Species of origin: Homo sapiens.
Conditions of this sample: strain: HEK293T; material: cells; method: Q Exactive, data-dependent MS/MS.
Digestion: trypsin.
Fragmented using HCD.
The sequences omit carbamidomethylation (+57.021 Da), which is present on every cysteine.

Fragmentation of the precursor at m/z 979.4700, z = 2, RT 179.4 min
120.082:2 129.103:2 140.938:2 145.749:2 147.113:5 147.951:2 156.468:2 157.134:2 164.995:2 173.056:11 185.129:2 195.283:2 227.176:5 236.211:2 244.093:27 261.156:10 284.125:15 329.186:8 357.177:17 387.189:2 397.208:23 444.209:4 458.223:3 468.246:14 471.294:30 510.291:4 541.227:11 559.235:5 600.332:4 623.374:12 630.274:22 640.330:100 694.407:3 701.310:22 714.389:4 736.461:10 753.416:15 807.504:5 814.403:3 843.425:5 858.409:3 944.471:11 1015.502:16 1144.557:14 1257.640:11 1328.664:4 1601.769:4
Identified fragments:
147.113 → y1 +K
261.156 → y2 +N
471.294 → y4 +PL
600.332 → y5 +E
714.389 → y6 +N
843.425 → y7 +E
944.471 → y8 +T
1015.502 → y9 +A
1144.557 → y10 +E
1257.640 → y11 +L
1328.664 → y12 +A
1601.769 → y15 +SDA
173.056 → b1 +(+43.01)-E
244.093 → b2 +A
357.177 → b3 +I
444.209 → b4 +S
559.235 → b5 +D
630.274 → b6 +A
701.310 → b7 +A
814.403 → b8 +L
129.103 → y1-H2O
541.227 → b5-H2O
329.186 → a3
157.134 → internal AI-CO
185.129 → internal AI
387.189 → internal AISD
Leading candidate: (+43.01)-EAISDAALEATENEPLNK
Probability: 99%
Modified residues: carbamylation on the N-terminus; Chemical formula: C81H132N22O34; Error: -1.1 ppm; Cleavages seen: 16 of 17; Protein: Zinc finger protein 638 (ZNF638, Q14966); Location: 882-899; Organism: Homo sapiens; Measured neutral mass: 1956.925 Da